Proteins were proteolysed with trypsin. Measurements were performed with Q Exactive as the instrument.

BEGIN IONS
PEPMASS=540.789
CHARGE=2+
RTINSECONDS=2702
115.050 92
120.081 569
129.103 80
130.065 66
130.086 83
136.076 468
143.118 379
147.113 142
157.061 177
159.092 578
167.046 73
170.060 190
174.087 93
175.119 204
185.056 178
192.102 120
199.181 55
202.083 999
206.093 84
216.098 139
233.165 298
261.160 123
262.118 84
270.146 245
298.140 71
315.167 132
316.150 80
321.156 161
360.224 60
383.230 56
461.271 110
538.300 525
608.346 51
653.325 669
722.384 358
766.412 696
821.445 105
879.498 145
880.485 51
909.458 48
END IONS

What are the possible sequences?
  SNIIDSIYR - 0.99

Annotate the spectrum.
y1 +R (175.12) | y4 +SIY (538.30) | y5 +D (653.33) | y6 +I (766.41) | y7 +I (879.50) | b2 +SN (202.08) | b3 +I (315.17) | y2-NH3 (321.16) | b2-NH3 (185.06) | b3-NH3 (298.14) | a2 (174.09) | IDS internal (316.15) | imm. Y (136.08)

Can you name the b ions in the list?
b2 and b3.

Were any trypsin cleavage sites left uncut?
No missed sites.

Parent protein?
HU family DNA-binding protein (TPE_1424, S6A8J1, Treponema pedis), residues 28 to 36.

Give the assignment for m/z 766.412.
mz=766.412; ion=y6; description=the last 6 residues (IDSIYR), charge 1+